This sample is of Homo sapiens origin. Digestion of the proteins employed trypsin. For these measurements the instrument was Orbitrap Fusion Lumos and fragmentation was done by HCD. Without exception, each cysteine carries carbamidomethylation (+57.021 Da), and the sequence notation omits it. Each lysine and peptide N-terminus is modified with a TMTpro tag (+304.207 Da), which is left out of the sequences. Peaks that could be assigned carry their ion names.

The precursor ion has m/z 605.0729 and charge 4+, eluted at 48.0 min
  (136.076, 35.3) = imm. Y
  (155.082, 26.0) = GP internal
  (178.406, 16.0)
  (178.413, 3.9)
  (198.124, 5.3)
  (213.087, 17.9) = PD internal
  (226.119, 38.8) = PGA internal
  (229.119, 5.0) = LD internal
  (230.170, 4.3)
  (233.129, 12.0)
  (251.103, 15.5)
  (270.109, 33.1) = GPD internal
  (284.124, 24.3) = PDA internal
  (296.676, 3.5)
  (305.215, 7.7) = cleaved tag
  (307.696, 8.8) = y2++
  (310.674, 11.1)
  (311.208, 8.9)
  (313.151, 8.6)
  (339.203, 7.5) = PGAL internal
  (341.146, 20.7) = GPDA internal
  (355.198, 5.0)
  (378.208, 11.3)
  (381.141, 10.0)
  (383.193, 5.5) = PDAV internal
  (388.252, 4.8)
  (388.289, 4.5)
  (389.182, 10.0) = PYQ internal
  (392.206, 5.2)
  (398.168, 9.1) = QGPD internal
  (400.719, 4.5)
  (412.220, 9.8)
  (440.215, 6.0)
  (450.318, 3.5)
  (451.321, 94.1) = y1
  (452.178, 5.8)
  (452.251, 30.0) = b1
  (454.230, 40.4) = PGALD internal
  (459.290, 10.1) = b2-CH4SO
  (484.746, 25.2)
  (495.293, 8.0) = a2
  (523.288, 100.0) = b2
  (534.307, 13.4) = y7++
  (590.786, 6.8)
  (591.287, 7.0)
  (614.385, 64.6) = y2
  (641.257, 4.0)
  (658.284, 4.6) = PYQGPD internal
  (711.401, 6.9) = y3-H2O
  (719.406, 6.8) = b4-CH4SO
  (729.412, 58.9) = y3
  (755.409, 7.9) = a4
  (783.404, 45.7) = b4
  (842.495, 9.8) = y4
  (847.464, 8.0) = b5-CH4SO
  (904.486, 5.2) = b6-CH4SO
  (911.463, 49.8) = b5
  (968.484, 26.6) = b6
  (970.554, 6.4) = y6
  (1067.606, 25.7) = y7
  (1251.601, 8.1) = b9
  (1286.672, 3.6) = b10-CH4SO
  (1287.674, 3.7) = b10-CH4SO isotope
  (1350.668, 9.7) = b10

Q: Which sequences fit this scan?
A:
  M(+15.99)APYQGPDAVPGALDYK	99%